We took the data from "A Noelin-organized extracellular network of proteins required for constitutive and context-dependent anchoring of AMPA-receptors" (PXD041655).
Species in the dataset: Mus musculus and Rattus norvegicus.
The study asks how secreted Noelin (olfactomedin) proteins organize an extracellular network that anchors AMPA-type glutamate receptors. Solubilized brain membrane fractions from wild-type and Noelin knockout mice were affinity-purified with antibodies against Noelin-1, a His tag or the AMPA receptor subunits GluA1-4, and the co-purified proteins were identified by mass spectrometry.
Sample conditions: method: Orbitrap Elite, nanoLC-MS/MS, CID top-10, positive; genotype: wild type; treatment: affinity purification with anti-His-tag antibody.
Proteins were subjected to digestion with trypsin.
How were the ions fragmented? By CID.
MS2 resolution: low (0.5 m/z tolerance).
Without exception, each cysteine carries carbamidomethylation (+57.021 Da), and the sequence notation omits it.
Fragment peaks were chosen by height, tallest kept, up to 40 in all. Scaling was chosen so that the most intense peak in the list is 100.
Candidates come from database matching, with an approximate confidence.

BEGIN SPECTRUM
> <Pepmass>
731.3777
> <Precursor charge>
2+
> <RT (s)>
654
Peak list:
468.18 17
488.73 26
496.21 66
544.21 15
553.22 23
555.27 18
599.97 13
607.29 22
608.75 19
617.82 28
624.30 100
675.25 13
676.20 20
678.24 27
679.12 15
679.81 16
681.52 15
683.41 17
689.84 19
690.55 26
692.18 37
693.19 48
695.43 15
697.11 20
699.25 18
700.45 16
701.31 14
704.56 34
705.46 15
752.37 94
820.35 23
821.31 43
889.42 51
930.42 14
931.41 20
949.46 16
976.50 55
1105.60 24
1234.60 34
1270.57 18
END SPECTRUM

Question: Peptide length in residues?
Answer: Residues: 12.

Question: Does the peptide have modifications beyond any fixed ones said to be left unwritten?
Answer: No.

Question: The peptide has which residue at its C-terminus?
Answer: Arginine (R).

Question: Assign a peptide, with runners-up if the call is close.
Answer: QVEESHKQHLAR
ID confidence: 0.99

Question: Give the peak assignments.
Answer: 496.21 y4, 624.30 y5, 752.37 y6, 889.42 y7, 976.50 y8, 488.73 y8²⁺, 1105.60 y9, 553.22 y9²⁺, 1234.60 y10, 617.82 y10²⁺, 607.29 y5-NH3, 468.18 b4-H2O, 555.27 b5-H2O, 692.18 b6-H2O, 693.19 b6-NH3, 820.35 b7-H2O, 821.31 b7-NH3, 949.46 b8-NH3, 1270.57 b11-NH3, 608.75 b10²⁺ or y10-H2O²⁺

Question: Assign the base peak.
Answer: It is y5 at m/z 624.30: the last 5 residues (QHLAR), charge 1+.